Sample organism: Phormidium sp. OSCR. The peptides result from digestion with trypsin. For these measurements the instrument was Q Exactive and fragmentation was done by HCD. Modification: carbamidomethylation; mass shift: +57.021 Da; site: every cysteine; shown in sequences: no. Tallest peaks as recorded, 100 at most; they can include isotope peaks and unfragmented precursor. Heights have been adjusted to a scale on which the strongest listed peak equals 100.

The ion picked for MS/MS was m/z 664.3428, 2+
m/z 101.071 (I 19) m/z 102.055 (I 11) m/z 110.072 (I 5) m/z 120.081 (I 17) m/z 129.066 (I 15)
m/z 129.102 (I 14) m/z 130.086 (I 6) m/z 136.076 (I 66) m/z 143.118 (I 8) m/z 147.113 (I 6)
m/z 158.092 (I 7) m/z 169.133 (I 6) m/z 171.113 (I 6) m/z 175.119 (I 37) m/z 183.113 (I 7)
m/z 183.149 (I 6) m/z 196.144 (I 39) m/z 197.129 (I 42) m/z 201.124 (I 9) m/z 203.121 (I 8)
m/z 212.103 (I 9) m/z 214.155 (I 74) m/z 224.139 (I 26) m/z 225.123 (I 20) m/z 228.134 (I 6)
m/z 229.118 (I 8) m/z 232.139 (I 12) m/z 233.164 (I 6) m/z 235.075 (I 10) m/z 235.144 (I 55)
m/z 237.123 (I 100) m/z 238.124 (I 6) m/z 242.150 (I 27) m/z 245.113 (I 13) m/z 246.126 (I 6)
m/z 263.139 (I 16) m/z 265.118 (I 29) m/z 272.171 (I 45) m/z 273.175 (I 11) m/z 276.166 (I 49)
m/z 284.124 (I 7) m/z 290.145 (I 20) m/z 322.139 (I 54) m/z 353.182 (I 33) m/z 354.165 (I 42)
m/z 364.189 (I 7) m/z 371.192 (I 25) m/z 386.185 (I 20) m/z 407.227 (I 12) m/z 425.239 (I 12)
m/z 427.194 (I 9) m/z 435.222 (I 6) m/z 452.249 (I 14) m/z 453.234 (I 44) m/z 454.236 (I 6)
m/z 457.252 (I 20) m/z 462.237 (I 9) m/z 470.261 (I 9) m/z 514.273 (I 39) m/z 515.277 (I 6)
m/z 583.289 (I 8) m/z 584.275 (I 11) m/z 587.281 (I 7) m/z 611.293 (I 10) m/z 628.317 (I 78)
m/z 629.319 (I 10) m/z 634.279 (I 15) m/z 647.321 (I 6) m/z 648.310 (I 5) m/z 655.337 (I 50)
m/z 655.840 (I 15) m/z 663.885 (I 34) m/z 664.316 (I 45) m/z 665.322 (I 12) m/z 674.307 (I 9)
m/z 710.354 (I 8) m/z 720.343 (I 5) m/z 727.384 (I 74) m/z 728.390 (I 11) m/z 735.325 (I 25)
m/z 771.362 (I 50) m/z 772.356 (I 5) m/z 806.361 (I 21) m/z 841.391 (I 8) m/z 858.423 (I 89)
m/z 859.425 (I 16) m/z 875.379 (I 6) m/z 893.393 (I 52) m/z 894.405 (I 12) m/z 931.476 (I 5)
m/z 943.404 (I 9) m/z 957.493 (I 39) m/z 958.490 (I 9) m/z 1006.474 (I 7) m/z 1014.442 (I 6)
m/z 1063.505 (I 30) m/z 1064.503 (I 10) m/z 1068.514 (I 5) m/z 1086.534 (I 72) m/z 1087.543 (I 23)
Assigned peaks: 175.119 = y1 | 232.139 = y2 | 457.252 = y5 | 514.273 = y6 | 628.317 = y7 | 727.384 = y8 | 858.423 = y9 | 957.493 = y10 | 1086.534 = y11 | 242.150 = b2 | 371.192 = b3 | 470.261 = b4 | 158.092 = y1-NH3 | 611.293 = y7-NH3 | 710.354 = y8-NH3 | 841.391 = y9-NH3 | 224.139 = b2-H2O | 225.123 = b2-NH3 | 353.182 = b3-H2O | 354.165 = b3-NH3 | 452.249 = b4-H2O | 453.234 = b4-NH3 | 583.289 = b5-H2O | 584.275 = b5-NH3 | 101.071 = a1 | 214.155 = a2 | 655.337 = precursor-H2O++ | 129.066 = internal GA | 201.124 = internal EV-CO | 212.103 = internal GPG | 229.118 = internal EV | 102.055 = immonium E | 454.236 = b4-NH3 iso1 | 515.277 = y6 iso1 | 629.319 = y7 iso1 | 655.840 = precursor-H2O++ iso1 | 728.390 = y8 iso1 | 859.425 = y9 iso1 | 958.490 = y10 iso1 | 1087.543 = y11 iso1
Interpretation: QIEVMVNGPGAGR
Chance of being right: 99%
Modifications: none
Molecular formula: C55H94N18O18S
Monoisotopic mass: 1326.6714 Da
Matched intensity: 48%
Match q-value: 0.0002
Precursor neutral mass: 1326.671 Da
Likely co-fragmented peptide: TYGLSATGDADTR, 2+, precursor 664.31. Ions: 265.118 = b2 | 276.166 = y2 | 322.139 = b3 | 435.222 = b4 | 634.279 = y6 | 735.325 = y7 | 806.361 = y8 | 893.393 = y9 | 1006.474 = y10 | 1063.505 = y11